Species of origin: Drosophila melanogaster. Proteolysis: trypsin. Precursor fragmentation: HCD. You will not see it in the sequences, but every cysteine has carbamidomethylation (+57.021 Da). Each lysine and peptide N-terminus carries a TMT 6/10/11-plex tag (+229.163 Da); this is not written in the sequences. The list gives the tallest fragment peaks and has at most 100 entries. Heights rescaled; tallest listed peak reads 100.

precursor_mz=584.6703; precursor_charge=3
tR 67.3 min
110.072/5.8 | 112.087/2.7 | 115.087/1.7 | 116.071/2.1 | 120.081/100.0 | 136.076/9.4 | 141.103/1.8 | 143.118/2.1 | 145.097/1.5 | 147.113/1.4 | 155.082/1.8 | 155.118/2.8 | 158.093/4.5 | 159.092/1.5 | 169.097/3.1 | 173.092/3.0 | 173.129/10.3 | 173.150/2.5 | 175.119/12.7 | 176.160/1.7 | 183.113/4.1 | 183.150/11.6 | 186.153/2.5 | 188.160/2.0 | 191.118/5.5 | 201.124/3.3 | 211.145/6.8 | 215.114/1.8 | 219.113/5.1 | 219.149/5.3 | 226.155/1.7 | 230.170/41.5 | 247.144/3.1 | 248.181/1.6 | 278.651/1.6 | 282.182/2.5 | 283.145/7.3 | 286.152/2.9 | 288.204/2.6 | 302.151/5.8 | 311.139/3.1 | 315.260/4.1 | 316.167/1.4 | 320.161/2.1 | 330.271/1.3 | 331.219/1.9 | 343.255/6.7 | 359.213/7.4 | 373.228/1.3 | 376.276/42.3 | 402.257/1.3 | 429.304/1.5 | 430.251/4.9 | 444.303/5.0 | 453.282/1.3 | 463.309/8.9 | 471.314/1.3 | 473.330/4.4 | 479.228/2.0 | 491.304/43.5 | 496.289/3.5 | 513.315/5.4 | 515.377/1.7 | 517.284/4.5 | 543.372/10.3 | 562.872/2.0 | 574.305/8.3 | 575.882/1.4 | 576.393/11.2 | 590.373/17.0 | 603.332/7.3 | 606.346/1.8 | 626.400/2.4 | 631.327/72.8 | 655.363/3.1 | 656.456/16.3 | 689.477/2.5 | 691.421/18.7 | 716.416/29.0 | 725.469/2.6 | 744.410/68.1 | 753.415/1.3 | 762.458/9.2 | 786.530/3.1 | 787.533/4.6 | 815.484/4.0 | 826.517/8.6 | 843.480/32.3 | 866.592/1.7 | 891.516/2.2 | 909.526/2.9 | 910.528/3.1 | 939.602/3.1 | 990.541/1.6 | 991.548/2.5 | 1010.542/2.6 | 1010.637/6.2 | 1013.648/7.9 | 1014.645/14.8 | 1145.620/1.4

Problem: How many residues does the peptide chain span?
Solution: Residues: 13.

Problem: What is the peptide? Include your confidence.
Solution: EASGGIVFATVDK, 99%

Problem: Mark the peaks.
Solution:
* 120.081 = Imm-F
* 145.097 = AT-CO internal
* 155.082 = AT-H2O internal
* 173.092 = AT internal
* 173.129 = TV-CO internal
* 183.113 = TV-H2O internal
* 191.118 = FA-CO internal
* 201.124 = TV internal
* 219.113 = FA internal
* 219.149 = VF-CO internal
* 230.170 = cleaved tag
* 247.144 = VF internal
* 302.151 = FAT-H2O internal
* 320.161 = FAT internal
* 331.219 = a(1)
* 359.213 = b(1)
* 376.276 = y(1)
* 402.257 = a(2)
* 430.251 = b(2)
* 491.304 = y(2)
* 496.289 = y(7)-NH3^2
* 517.284 = b(3)
* 574.305 = b(4)
* 590.373 = y(3)
* 603.332 = a(5)
* 631.327 = b(5)
* 691.421 = y(4)
* 716.416 = a(6)
* 744.410 = b(6)
* 762.458 = y(5)
* 815.484 = a(7)
* 843.480 = b(7)
* 891.516 = y(6)-H2O
* 909.526 = y(6)
* 910.528 = y(6) iso1
* 990.541 = b(8)

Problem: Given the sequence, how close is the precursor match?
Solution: The calculated value is m/z 584.6696, and the resulting error is +1.1 ppm.